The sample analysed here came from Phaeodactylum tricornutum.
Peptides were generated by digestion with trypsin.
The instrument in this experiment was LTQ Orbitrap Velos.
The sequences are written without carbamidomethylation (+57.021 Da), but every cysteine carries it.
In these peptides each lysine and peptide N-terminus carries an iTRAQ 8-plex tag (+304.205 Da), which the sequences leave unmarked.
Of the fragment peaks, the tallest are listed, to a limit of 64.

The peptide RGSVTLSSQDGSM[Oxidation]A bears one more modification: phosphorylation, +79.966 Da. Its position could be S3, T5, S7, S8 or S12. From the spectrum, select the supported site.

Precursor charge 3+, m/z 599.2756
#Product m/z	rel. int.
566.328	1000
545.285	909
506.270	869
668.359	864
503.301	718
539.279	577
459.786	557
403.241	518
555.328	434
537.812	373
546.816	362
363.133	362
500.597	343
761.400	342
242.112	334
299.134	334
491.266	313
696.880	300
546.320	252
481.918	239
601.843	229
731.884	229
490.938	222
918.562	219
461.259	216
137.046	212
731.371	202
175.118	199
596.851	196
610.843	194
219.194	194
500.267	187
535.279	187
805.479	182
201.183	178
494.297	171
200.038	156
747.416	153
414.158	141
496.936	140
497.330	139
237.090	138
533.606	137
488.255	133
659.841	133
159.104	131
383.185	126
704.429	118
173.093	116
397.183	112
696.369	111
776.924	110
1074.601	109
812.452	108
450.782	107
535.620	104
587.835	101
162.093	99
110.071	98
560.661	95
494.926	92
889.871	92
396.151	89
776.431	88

Modified at S12: RGSVTLSSQDGS[Phospho]M[Oxidation]A. When tested against b8^2+ at 546.816, b10^2+ at 668.359 and b11^2+ at 696.880, the placement at S12 holds and the placement at S8 does not. The evidence from b7^2+ at 503.301, b8^2+ at 546.816 and b10^2+ at 668.359 fits S12 and not S7. Judged by b6^2+ at 459.786, b7^2+ at 503.301 and b10^2+ at 668.359, the fit is to S12 and not to T5.

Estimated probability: 0.98
Peaks accounted for:
237.090 y2
704.429 b4
805.479 b5
403.241 b5^2+
918.562 b6
459.786 b6^2+
503.301 b7^2+
546.816 b8^2+
610.843 b9^2+
668.359 b10^2+
696.880 b11^2+
173.093 y2-CH4SO
363.133 y4-H3PO4
450.782 b6-H2O^2+
494.297 b7-H2O^2+
1074.601 b8-H2O
537.812 b8-H2O^2+
601.843 b9-H2O^2+
659.841 b10-NH3^2+
731.371 b12-H3PO4^2+